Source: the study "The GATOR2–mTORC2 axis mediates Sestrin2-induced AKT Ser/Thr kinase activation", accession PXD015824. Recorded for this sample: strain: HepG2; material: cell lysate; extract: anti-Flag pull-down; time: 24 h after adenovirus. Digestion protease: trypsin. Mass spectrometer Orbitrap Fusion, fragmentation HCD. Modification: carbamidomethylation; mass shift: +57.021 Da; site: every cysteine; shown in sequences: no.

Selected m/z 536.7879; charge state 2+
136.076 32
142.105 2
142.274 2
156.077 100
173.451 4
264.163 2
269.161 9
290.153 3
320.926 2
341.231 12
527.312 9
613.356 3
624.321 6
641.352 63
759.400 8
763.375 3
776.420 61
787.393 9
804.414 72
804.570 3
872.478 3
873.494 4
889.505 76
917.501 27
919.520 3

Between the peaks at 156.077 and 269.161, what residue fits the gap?
Observed difference: 113.084. Matching residue: leucine or isoleucine (L/I). Residue mass: 113.084.

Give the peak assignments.
y1 (156.077), y2 (269.161), b3 (341.231), b4 (527.312), b4++ (264.163), b5 (641.352), b6 (804.414), b7 (917.501), b5-NH3 (624.321), b6-NH3 (787.393), a5 (613.356), a6 (776.420), a7 (889.505), immonium Y (136.076)

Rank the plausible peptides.
RAIWNYIH
Probability correct: 99%
Close rivals: nothing close

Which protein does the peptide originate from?
Sestrin-1 (SESN1, Q9Y6P5), residues 403 to 410; number of other genes with the same peptide: 1.

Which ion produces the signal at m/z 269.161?
At m/z 269.161 the ion is y2, which denotes the last 2 residues (IH), charge 1+.

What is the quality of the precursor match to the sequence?
Calculated m/z 536.7880 implies an error of -0.1 ppm.